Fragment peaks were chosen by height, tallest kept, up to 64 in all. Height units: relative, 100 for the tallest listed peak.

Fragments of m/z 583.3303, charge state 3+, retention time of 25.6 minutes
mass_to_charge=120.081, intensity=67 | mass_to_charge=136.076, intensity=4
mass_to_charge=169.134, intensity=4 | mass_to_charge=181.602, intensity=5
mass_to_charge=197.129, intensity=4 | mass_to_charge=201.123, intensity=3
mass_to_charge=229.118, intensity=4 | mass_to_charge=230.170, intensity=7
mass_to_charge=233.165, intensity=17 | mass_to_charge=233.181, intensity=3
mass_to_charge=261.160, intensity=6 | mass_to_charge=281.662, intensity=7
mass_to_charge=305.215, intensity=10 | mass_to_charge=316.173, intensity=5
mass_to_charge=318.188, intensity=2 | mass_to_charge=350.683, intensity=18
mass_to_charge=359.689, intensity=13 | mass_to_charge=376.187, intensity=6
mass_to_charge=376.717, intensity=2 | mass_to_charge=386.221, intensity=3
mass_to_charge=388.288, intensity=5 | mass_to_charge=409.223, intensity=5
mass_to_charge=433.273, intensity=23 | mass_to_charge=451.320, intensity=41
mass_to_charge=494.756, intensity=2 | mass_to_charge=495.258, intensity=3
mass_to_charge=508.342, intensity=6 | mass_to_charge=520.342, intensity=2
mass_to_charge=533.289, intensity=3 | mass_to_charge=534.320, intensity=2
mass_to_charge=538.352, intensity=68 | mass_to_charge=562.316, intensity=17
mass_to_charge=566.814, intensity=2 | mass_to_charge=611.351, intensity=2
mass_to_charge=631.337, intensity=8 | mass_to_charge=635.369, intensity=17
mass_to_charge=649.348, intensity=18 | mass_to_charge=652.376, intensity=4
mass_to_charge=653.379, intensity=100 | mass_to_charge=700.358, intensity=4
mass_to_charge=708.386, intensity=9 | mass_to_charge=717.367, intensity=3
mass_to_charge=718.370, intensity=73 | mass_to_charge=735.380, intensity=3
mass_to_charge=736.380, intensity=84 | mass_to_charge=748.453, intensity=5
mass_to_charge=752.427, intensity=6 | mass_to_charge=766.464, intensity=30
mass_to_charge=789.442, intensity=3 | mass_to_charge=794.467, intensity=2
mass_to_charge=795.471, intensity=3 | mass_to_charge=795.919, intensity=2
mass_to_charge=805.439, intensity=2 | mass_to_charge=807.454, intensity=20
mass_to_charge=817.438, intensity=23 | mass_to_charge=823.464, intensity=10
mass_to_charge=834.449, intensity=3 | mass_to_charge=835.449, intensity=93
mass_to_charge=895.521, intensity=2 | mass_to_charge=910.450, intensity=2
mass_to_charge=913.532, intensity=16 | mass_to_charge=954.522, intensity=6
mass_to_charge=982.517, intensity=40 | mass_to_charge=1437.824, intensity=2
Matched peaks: 451.320 (y(1) +K[TMTpro]), 538.352 (y(2) +S), 653.379 (y(3) +D), 766.464 (y(4) +L), 913.532 (y(5) +F), 433.273 (b(1) +[TMTpro]-Q), 562.316 (b(2) +E), 649.348 (b(3) +S), 736.380 (b(4) +S), 835.449 (b(5) +V), 982.517 (b(6) +F), 520.342 (y(2)-18), 635.369 (y(3)-18), 318.188 (y(3)-18^2+), 748.453 (y(4)-18), 895.521 (y(5)-18), 631.337 (b(3)-18), 718.370 (b(4)-18), 817.438 (b(5)-18), 534.320 (a(2)), 708.386 (a(4)), 807.454 (a(5)), 954.522 (a(6)), 201.123 (internal-LD-28), 229.118 (internal-LD), 233.165 (internal-FL-28), 261.160 (internal-FL), 376.187 (internal-FLD), 120.081 (F immonium), 305.215 (whole tag)
Putative peptide: [TMTpro]-QESSVFLDSK[TMTpro]
Chance of being right: 0.99
Modifications: a TMTpro tag on the N-terminus and a TMTpro tag on K10
Elemental formula: C65[13C]14H128N14[15N]4O25
Mass error: +2.4 ppm
Explained intensity: 84%
Backbone bonds with an ion: 9 of 9
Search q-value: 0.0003
Protein's organism: Mus musculus

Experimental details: Sample from Mus musculus. The digesting enzyme was trypsin. For these measurements the instrument was Orbitrap Eclipse and fragmentation was done by HCD.